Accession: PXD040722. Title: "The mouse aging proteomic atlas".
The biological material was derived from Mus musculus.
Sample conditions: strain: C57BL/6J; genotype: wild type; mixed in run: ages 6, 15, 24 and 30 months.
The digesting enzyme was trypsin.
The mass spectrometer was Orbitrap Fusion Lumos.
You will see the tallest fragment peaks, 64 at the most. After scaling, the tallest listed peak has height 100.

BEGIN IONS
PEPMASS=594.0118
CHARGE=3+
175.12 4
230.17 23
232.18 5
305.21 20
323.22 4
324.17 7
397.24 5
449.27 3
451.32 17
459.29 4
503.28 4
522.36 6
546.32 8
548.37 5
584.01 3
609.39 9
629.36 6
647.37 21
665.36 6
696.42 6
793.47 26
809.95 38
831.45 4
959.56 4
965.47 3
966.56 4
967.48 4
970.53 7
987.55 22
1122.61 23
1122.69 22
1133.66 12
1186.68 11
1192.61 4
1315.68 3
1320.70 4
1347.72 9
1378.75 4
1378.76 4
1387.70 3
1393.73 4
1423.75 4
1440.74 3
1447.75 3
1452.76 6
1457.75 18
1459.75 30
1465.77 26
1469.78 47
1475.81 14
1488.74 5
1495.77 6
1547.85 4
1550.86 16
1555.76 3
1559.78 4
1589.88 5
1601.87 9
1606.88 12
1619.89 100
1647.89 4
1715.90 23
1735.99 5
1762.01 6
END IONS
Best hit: [TMTpro]-PGSTPSRPSSAK[TMTpro] (99%)
Mods: a TMTpro tag on the N-terminus and a TMTpro tag on K12; Mass error: -0.0 ppm; Backbone bonds with an ion: 10 of 11; From protein: Microtubule-associated protein RP/EB family member 2 (Mapre2, Q8R001); Protein positions: 213-224; Species: Mus musculus; Residues the ladder does not order: P5-S6
Annotation: 793.47 -> y5, 987.55 -> b7, 647.37 -> b4, 305.21 -> tag ion, 451.32 -> y1, 1133.66 -> y8, 609.39 -> y3, 546.32 -> b3, 970.53 -> b7-NH3, 629.36 -> b4-H2O, 522.36 -> y2, 696.42 -> y4, 665.36 -> b11++, 397.24 -> y5++, 459.29 -> b2, 1378.76 -> y11, 959.56 -> a7, 831.45 -> b6